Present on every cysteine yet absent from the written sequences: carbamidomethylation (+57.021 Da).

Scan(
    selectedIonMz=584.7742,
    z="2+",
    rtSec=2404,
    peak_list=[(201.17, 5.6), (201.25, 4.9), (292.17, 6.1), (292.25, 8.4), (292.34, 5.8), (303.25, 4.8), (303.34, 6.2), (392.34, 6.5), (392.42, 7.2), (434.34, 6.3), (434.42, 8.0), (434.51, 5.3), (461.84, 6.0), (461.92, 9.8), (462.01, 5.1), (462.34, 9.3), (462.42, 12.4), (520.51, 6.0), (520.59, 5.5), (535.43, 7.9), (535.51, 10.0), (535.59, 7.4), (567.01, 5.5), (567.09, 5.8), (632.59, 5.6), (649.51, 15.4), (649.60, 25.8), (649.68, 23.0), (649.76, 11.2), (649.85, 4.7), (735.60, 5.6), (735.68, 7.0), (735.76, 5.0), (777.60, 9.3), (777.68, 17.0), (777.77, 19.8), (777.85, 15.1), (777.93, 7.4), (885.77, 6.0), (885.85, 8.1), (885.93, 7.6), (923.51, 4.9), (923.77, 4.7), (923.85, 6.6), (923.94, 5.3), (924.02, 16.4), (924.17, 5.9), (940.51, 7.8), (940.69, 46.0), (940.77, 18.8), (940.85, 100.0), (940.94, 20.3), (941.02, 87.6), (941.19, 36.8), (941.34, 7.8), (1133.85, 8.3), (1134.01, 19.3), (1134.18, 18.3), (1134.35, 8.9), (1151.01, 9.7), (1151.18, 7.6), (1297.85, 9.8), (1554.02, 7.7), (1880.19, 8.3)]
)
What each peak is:
y(2) 303.34
y(3) 434.42
y(4) 535.51
y(5) 649.60
y(6) 777.77
y(7) 940.85
b(3) 392.42
b(4) 520.51
b(6) 735.68
y(5)-NH3 632.59
y(7)-NH3 923.85
y(7)-H2O++ 461.92
a(2) 201.25
Possible peptides:
* DIYQNTMQR (90%)
PTMs: none; Theoretical neutral mass: 1167.5343 Da; Precursor error: -0.4 ppm; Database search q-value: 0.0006; Protein match: Pyruvate dehydrogenase E1 component subunit alpha (pdhA, A0AAE2EIG2); Location: 52-60; Cleavage: one end was not made by the enzyme

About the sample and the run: Species in the dataset: Mycoplasmoides genitalium G37 and Mycoplasma mycoides subsp. capri str. GM12. Conditions of this sample: strain: JCVI-Syn3A; material: membrane-enriched cell fraction; genotype: synthetic minimal genome; medium: SP4 medium with 3 mg/mL maltose; time: stationary phase; extract: trypsin/Lys-C digest, C18 cleanup. Protein digestion was performed with trypsin. The data come from LTQ Orbitrap Velos Pro. Fragment m/z values are accurate only to about 0.5.